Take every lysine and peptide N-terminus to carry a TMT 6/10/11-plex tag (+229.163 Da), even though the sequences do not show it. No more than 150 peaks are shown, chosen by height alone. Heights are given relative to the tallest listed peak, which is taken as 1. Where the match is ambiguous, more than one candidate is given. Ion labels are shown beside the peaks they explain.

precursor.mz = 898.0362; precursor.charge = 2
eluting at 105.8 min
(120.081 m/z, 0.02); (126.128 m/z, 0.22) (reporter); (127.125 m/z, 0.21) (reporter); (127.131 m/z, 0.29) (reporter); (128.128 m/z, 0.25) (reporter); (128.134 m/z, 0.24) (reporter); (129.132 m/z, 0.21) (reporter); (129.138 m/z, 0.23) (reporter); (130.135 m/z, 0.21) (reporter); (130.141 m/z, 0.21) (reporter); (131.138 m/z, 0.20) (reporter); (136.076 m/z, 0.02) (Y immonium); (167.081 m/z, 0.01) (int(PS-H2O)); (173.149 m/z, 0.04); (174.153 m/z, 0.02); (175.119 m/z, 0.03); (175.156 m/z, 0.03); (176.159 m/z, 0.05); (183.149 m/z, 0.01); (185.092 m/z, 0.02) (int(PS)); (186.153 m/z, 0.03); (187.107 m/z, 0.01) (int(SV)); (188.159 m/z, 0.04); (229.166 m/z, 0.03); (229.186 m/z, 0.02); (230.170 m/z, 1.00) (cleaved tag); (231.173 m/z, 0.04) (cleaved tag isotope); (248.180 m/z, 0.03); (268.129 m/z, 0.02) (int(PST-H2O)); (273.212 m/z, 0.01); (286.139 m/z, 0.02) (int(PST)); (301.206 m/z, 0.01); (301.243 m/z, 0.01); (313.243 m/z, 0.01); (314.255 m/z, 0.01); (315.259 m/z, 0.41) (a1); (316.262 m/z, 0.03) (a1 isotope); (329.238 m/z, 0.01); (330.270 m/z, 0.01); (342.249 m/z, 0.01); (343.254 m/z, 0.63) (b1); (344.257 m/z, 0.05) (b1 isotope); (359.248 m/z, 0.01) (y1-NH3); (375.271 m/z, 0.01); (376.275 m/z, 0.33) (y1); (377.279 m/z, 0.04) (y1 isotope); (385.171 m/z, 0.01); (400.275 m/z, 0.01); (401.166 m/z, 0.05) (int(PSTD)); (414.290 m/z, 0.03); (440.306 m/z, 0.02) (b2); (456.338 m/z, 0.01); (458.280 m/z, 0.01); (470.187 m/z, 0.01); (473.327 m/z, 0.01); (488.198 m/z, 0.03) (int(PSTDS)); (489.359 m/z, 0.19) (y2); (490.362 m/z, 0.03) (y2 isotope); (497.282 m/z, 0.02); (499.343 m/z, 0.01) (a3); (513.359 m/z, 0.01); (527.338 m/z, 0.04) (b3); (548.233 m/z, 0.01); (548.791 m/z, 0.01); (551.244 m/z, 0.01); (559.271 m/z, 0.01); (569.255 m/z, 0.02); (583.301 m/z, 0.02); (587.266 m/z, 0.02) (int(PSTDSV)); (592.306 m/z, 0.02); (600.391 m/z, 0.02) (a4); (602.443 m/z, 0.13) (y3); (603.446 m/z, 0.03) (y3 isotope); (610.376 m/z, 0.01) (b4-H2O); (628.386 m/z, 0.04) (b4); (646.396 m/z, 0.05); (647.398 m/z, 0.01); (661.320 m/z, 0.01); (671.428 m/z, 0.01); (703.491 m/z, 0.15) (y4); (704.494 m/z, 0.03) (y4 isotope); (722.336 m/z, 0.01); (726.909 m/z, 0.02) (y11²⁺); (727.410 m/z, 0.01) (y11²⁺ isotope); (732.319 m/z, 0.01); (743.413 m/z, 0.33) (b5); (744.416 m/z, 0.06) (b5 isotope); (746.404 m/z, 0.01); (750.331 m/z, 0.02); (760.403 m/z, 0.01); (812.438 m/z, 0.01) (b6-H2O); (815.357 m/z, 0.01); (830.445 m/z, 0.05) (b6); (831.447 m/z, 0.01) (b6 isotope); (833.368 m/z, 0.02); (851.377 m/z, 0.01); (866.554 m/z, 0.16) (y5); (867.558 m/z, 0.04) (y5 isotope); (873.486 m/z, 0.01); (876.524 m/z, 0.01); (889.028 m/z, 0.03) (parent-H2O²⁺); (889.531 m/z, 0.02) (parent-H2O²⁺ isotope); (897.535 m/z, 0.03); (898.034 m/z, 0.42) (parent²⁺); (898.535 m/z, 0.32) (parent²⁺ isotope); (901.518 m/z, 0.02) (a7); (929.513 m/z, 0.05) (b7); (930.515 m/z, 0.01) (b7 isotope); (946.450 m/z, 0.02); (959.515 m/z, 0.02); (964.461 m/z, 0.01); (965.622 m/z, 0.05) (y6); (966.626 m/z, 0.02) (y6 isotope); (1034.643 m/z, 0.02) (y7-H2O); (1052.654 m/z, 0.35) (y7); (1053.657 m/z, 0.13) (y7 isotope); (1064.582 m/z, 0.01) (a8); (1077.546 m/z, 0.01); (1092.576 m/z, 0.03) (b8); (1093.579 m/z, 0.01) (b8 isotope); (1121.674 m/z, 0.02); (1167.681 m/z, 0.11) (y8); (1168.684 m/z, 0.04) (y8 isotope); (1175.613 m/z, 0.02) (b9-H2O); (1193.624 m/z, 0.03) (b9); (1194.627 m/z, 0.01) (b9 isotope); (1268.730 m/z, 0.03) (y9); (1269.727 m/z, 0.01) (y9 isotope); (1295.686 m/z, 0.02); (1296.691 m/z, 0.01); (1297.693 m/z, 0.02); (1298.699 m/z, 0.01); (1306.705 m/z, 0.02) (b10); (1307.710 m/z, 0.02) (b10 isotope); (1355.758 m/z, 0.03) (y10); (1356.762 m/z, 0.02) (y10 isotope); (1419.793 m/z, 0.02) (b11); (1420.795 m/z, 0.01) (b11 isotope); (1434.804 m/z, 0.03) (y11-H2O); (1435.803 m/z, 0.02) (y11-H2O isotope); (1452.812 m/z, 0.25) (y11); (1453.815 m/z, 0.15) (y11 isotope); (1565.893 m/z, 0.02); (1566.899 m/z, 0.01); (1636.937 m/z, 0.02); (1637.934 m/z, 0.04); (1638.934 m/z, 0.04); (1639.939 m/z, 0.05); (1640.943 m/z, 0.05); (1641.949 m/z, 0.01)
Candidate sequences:
  LPSTDSVYTLLK | 0.99
Chemical formula: C77[13C]8H141N15[15N]2O24 | Explained intensity: 87% | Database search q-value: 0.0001 | Stretches of unproven order: none

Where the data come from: The sample originates from Drosophila melanogaster. Sample conditions: run type: fraction series; strain: w1118; material: thorax (skeletal muscle), male; mixed conditions: age 1 week and 8 weeks; fraction: 6. Proteolysis: trypsin. Fragment spectra were generated by HCD and measured on Orbitrap Fusion.